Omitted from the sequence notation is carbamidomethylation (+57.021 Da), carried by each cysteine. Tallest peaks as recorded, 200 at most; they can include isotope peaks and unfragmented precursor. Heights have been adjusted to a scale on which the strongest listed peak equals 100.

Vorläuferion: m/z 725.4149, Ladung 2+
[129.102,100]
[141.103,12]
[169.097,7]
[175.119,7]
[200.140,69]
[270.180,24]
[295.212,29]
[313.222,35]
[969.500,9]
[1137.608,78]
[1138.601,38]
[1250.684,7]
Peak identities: 175.119 = y1 | 969.500 = y8 | 1137.608 = y10 | 1250.684 = y11 | 200.140 = b2 | 313.222 = b3 | 295.212 = b3-H2O | 141.103 = internal PA-CO | 169.097 = internal PA
Hits: {"AKIPATAFYIAQR": "90%"}
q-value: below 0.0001
Neutral mass: 1448.815 Da
Order not shown by the fragments: A1-K2, P4-A5, T6-Q12

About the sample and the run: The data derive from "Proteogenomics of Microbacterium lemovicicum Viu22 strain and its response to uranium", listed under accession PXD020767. Derived from Microbacterium sp. LEw-1055. Conditions of this sample: strain: Viu22. The proteins were cleaved with trypsin. The instrument was Q Exactive HF.